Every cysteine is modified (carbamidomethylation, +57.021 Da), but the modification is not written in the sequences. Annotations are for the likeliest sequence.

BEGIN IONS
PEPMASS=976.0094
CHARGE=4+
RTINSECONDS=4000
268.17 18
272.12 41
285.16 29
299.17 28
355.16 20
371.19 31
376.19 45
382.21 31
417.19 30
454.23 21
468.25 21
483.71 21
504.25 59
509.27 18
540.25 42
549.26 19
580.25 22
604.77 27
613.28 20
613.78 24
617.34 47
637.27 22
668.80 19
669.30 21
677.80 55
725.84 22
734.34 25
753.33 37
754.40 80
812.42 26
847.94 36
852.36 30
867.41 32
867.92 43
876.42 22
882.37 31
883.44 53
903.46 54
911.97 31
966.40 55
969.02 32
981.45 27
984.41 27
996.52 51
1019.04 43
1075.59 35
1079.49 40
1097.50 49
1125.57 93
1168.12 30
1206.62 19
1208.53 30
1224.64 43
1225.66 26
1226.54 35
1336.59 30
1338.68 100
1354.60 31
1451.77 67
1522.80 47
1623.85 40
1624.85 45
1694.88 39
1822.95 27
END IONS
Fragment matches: {"y3 +SNR": 376.19, "y4 +Q": 504.25, "y5 +L": 617.34, "y6 +H": 754.40, "y7 +E": 883.44, "y8 +L": 996.52, "y9 +E": 1125.57, "y10 +V": 1224.64, "y11 +N": 1338.68, "y12 +L": 1451.77, "y13 +A": 1522.80, "y14 +T": 1623.85, "y14^2+": 812.42, "y15 +A": 1694.88, "y15^2+": 847.94, "y16 +Q": 1822.95, "y16^2+": 911.97, "y18^2+ +TI": 1019.04, "y19^2+ +L": 1075.59, "y21^2+ +NA": 1168.12, "b9": 984.41, "b10 +L": 1097.50, "b10^2+": 549.26, "b11 +E": 1226.54, "b11^2+": 613.78, "b12 +Q": 1354.60, "b12^2+": 677.80, "b13^2+ +I": 734.34, "b16^2+ +VNA": 876.42, "y10-18": 1206.62, "y16-17^2+": 903.46, "b4-18": 417.19, "b5-18": 580.25, "b6-18": 637.27, "b8-18": 852.36, "b9-18": 966.40, "b9-18^2+": 483.71, "b10-18": 1079.49, "b10-18^2+": 540.25, "b11-18": 1208.53, "b11-18^2+": 604.77, "b12-18": 1336.59, "b12-18^2+": 668.80, "b12-17^2+": 669.30, "b13-17^2+": 725.84, "b16-18^2+": 867.41, "b16-17^2+": 867.92, "int(VNA)": 285.16, "int(NAL)": 299.17, "int(LEQ)": 371.19, "y14 isotope": 1624.85}
Matches:
1) EPAHYGSQNLEQIVNALTIQATALNVELEHLQSNR 90%
Modified residues: none
Calculated mass: 3899.9766 Da
Matched intensity: 85%
From protein: 3-dehydroquinate dehydratase (aroQ, B6ENA0)
Protein positions: 22-56
Residues the ladder does not order: E1-N9, N15-A16, T18-I19, S33-R35

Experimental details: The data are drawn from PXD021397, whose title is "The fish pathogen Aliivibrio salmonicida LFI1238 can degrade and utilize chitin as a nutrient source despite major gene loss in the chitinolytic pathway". In terms of species, the sample is from Aliivibrio salmonicida LFI1238. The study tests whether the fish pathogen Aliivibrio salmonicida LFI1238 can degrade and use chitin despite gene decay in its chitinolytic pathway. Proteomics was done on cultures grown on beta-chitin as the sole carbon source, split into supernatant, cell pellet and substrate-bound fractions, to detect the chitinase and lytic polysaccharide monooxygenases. Conditions of this sample: strain: LFI1238; medium: minimal medium with 1% beta-chitin as sole carbon source; time: mid-exponential phase. The digestion used trypsin. Acquired on Q Exactive with HCD.